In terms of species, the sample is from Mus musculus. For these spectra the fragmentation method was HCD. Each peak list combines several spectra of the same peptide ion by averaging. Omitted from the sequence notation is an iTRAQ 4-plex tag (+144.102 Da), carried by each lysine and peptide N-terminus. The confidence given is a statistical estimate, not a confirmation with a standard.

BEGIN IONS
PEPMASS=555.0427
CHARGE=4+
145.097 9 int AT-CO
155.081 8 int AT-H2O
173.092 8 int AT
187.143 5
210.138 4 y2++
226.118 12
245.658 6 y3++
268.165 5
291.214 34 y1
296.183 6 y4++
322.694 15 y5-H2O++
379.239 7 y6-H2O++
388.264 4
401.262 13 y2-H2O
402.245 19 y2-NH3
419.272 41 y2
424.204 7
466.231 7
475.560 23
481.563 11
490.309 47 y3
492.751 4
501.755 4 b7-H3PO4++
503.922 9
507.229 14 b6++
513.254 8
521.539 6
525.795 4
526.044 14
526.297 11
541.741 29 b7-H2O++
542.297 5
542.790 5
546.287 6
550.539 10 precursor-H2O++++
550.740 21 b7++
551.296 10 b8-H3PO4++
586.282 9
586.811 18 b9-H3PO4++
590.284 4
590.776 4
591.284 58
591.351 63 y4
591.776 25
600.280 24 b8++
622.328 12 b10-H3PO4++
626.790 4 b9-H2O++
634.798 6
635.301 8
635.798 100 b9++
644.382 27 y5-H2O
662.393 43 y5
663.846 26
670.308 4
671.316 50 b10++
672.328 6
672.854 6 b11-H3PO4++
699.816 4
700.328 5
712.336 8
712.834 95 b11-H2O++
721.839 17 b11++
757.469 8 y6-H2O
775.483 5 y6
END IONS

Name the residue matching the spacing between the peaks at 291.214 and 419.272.
Observed 128.058, residue mass 128.059, matched to glutamine (Q).

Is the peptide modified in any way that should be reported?
Yes, as follows: phosphorylation on S3.

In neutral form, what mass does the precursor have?
The calculation (m/z − 1.00728) × 4 returns 2216.142 Da.

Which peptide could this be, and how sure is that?
KGS[Phospho]EQDSVAATLATAQK [0.90]; KGSEQDS[Phospho]VAATLATAQK [0.10]